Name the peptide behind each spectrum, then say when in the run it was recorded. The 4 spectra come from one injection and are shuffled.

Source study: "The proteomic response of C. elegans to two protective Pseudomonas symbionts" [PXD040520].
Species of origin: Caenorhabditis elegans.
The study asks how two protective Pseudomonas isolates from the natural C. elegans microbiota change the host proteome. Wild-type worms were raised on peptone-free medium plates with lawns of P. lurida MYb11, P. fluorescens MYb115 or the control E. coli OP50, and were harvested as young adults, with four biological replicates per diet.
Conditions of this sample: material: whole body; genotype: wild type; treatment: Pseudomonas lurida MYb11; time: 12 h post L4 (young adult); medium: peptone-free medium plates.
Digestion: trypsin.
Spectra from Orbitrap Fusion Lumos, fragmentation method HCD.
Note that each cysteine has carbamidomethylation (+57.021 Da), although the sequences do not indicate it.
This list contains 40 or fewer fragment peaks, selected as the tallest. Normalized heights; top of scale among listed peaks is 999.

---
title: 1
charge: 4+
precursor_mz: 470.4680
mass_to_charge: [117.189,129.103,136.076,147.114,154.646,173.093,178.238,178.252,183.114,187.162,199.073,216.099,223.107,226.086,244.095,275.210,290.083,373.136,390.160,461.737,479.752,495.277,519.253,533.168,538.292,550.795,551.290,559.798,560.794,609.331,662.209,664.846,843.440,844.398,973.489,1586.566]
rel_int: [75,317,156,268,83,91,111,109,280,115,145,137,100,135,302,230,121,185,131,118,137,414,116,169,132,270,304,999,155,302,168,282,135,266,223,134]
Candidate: NEECEVENDRISEKK 99%
Fragment matches: 559.798 [y9^2+] | 495.277 [y8^2+] | 129.103 [y1-H2O] | 244.095 [b2] | 609.331 [y10^2+] | 664.846 [y11-H2O^2+] | 550.795 [y9-H2O^2+] | 147.114 [y1] | 275.210 [y2] | 373.136 [b3] | 533.168 [b4] | 662.209 [b5] | 216.099 [a2] | 226.086 [b2-H2O] | 290.083 [int EC]
Eluted at 36.4 min

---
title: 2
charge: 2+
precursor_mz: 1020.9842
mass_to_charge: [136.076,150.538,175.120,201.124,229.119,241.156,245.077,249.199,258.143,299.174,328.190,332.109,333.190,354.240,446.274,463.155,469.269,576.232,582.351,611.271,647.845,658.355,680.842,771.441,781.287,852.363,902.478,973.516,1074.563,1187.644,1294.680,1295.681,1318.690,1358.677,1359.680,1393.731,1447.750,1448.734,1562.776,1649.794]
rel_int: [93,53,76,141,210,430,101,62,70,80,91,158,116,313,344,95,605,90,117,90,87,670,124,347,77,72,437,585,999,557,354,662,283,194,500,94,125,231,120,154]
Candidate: VEYSDEMLTAMLPDIASR 99%
Fragment matches: 1074.563 [y10] | 658.355 [y6] | 973.516 [y9] | 1187.644 [y11] | 902.478 [y8] | 771.441 [y7] | 446.274 [y4] | 1318.690 [y12] | 229.119 [b2] | 332.109 [int SDE] | 1649.794 [y15] | 201.124 [a2] | 1447.750 [y13] | 1562.776 [y14] | 333.190 [y3] | 245.077 [int DE] | 136.076 [imm(Y)] | 576.232 [b5-H2O] | 175.120 [y1]
Eluted at 152.9 min

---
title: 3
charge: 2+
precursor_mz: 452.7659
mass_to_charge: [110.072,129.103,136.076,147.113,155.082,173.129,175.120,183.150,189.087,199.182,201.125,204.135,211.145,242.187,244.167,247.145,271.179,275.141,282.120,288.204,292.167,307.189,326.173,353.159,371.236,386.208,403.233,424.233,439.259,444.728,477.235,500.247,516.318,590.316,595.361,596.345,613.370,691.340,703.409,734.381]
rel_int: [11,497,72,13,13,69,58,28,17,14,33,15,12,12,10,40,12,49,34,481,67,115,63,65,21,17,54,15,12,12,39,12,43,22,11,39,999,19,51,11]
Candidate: YKPIDLR 99%
Fragment matches: 613.370 [y5] | 288.204 [y2] | 307.189 [y5^2+] | 136.076 [imm(Y)] | 292.167 [b2] | 326.173 [int PID] | 175.120 [y1] | 403.233 [y3] | 275.141 [b2-NH3] | 516.318 [y4] | 596.345 [y5-NH3] | 183.150 [int PI-CO] | 371.236 [y6^2+] | 386.208 [y3-NH3] | 271.179 [y2-NH3] | 211.145 [int PI] | 439.259 [int PIDL] | 595.361 [y5-H2O]
Eluted at 59.2 min

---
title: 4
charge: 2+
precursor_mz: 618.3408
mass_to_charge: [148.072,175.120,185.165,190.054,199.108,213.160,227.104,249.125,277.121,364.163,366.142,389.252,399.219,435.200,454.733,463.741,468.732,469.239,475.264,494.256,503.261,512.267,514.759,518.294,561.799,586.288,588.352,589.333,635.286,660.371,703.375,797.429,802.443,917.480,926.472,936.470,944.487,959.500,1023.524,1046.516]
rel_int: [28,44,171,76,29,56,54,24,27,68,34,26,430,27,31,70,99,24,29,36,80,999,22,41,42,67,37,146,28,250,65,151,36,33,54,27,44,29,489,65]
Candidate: LVPEHAAELTR 99%
Fragment matches: 512.267 [y9^2+] | 1023.524 [y9] | 399.219 [y7^2+] | 660.371 [y6] | 185.165 [a2] | 797.429 [y7] | 589.333 [y5] | 503.261 [y9-H2O^2+] | 463.741 [y8^2+] | 364.163 [int PEH] | 213.160 [b2] | 926.472 [y8] | 227.104 [int PE] | 175.120 [y1] | 561.799 [y10^2+] | 518.294 [y4] | 454.733 [y8-H2O^2+] | 199.108 [int PE-CO] | 435.200 [int PEHA] | 389.252 [y3]
Eluted at 60.1 min